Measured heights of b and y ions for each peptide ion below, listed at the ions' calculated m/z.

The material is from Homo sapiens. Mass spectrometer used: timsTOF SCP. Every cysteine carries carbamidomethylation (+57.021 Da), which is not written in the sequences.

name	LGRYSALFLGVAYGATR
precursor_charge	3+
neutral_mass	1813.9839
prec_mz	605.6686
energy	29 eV
# MZ	abundance	annotation
347.204	533	y3
404.225	730	y4
454.253	545	y9++
454.753	772	b8++
511.295	719	b9++
527.788	934	y10++
539.806	958	b10++
567.289	1000	y5
577.309	204	b5
589.340	701	b11++
638.326	898	y6
648.346	515	b6
737.394	695	y7
761.430	646	b7
794.416	611	y8
907.500	216	y9
908.499	329	b8
1021.583	551	b9
1054.568	353	y10
1078.604	66	b10
1177.673	353	b11

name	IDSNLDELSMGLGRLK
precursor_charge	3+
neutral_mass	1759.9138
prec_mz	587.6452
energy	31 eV
# MZ	abundance	annotation
322.216	899	y6++
430.193	571	b4
473.319	563	y4
586.404	1000	y5
609.829	975	y11++
643.425	866	y6
766.909	899	y14++
774.465	571	y7
824.422	815	y15++
861.497	286	y8
1103.624	412	y10

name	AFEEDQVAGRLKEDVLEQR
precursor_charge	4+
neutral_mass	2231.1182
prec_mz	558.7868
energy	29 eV
# MZ	abundance	annotation
303.178	729	y2
432.220	467	y3
545.304	836	y4
644.373	262	y5
671.875	844	y11++
707.394	606	y12++
756.928	1000	y13++
759.400	369	y6
878.471	738	y15++
888.442	443	y7
1129.621	295	y9

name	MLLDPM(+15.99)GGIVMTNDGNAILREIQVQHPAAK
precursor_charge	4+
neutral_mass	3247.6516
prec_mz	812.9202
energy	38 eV
# MZ	abundance	annotation
386.240	644	y4
473.243	378	b4
523.299	692	y5
638.860	1000	y11++
651.357	175	y6
787.462	224	y14++
831.374	650	b8
844.484	874	y15++
872.995	888	y16++
878.484	301	y8
930.508	573	y17++
944.458	273	b9
987.529	874	y18++
1103.573	720	y20++
1174.567	413	b11

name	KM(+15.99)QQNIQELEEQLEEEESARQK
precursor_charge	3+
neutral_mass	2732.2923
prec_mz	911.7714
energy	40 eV
# MZ	abundance	annotation
589.342	817	y5
646.298	894	b5
759.382	923	b6
847.427	87	y7
1016.483	1000	b8
1105.512	644	y9
1346.655	702	y11
1387.652	500	b11

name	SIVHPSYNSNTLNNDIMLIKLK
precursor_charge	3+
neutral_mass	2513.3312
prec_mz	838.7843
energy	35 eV
# MZ	abundance	annotation
388.292	350	y3
437.251	358	b4
600.786	708	b11++
745.500	489	y6
1039.551	1000	y18++
1200.564	416	b11

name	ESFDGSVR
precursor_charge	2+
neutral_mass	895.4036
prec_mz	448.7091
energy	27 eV
# MZ	abundance	annotation
274.187	122	y2
361.219	152	y3
364.150	59	b3
418.241	782	y4
533.268	1000	y5
536.199	99	b5
623.231	81	b6
680.336	431	y6
767.368	108	y7

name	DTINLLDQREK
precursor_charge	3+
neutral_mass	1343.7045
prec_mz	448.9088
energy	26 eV
# MZ	abundance	annotation
280.661	816	y4++
451.259	864	y7++
508.280	1000	y8++
560.315	381	y4
564.822	775	y9++
615.346	782	y10++
675.342	129	y5
788.426	259	y6
901.510	374	y7
1015.553	156	y8
1198.606	61	b10

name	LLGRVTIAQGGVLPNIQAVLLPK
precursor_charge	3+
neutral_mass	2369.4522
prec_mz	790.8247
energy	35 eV
# MZ	abundance	annotation
244.166	265	y2
284.197	233	b3
357.250	251	y3
440.298	86	b4
441.295	467	y8++
470.334	71	y4
476.801	361	b9++
498.316	115	y9++
505.311	346	b10++
533.822	985	b11++
539.366	167	b5
546.842	1000	y10++
569.402	167	y5
583.356	646	b12++
603.384	835	y11++
639.898	278	b13++
640.414	197	b6
640.439	209	y6
688.425	543	b14++
745.446	263	b15++
753.498	238	b7
768.498	179	y7
773.969	263	y15++
801.988	280	b16++
824.535	236	b8
881.582	310	y8
901.536	263	b18++
916.554	184	y18++
951.070	369	b19++
952.594	216	b9
995.625	160	y9
1007.612	172	b20++
1009.615	243	b10
1064.154	314	b21++
1066.637	351	b11
1072.649	138	y21++
1092.678	273	y10
1165.705	199	b12
1205.762	49	y11
1278.789	243	b13
1304.830	170	y12
1418.873	152	y14

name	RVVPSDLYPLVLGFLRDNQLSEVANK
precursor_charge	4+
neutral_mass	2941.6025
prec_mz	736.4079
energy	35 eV
# MZ	abundance	annotation
256.177	158	b2
261.156	226	y2
332.193	195	y3
355.245	286	b3
380.714	273	y7++
384.224	208	b7++
431.261	228	y4
452.298	268	b4
465.756	301	b8++
501.764	361	y9++
514.282	436	b9++
539.330	128	b5
560.304	221	y5
570.824	514	b10++
620.358	366	b11++
637.328	256	y11++
647.336	216	y6
654.357	932	b6
676.900	243	b12++
693.870	185	y12++
760.420	216	y7
767.405	504	y13++
767.441	1000	b7
795.915	554	y14++
852.457	762	y15++
888.479	143	y8
901.992	594	y16++
930.504	461	b8
958.534	364	y17++
1007.060	544	y18++
1117.548	158	y10
1140.641	238	b10

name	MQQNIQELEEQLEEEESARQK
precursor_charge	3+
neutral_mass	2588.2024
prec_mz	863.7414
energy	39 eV
# MZ	abundance	annotation
260.106	516	b2
275.171	698	y2
388.165	913	b3
502.208	698	b4
502.310	619	y4
553.260	793	y9++
589.342	730	y5
615.292	722	b5
718.384	500	y6
738.352	659	y12++
743.350	317	b6
802.874	357	y13++
847.427	238	y7
859.416	778	y14++
923.937	952	y15++
976.469	476	y8
985.477	580	b8
987.966	968	y16++
1044.508	437	y17++
1101.530	643	y18++
1105.512	325	y9
1114.520	71	b9
1165.559	556	y19++
1222.056	1000	b20++
1229.588	825	y20++
1475.697	71	y12